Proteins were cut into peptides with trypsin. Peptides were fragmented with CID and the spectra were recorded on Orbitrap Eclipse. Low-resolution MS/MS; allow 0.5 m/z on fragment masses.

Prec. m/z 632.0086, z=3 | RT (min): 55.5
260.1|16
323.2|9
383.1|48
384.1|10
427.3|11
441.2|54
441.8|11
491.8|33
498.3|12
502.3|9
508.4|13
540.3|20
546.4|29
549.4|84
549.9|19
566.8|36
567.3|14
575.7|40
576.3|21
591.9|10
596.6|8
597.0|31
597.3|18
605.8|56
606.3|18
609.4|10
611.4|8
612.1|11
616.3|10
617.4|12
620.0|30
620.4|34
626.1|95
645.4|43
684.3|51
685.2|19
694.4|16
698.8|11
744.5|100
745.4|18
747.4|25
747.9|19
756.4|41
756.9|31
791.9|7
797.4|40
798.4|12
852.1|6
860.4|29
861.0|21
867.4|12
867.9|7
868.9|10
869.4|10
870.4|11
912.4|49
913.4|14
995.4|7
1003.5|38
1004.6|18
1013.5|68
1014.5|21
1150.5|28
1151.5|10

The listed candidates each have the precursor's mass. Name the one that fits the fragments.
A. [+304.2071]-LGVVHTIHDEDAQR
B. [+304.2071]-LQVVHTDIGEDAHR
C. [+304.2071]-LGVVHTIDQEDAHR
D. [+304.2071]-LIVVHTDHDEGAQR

Choose B, [+304.2071]-LQVVHTDIGEDAHR.

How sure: very high, 99%
Fragment ions: 383.1: y3 | 384.1: y3 M+1 | 441.2: b5^2 | 491.8: b6^2 | 498.3: y4 | 540.3: b7-18^2 | 546.4: b2 | 549.4: b7^2 | 575.7: y10^2 | 597.0: b8-18^2 | 605.8: b8^2 | 616.3: y11-18^2 | 626.1: precursor-18^3 | 645.4: b3 | 684.3: y6 | 685.2: y6 M+1 | 698.8: b10^2 | 744.5: b4 | 745.4: b4 M+1 | 747.4: b11-18^2 | 756.4: b11^2 | 791.9: b12^2 | 797.4: y7 | 798.4: y7 M+1 | 860.4: b13^2 | 912.4: y8 | 913.4: y8 M+1 | 995.4: y9-18 | 1013.5: y9 | 1014.5: y9 M+1 | 1150.5: y10 | 1151.5: y10 M+1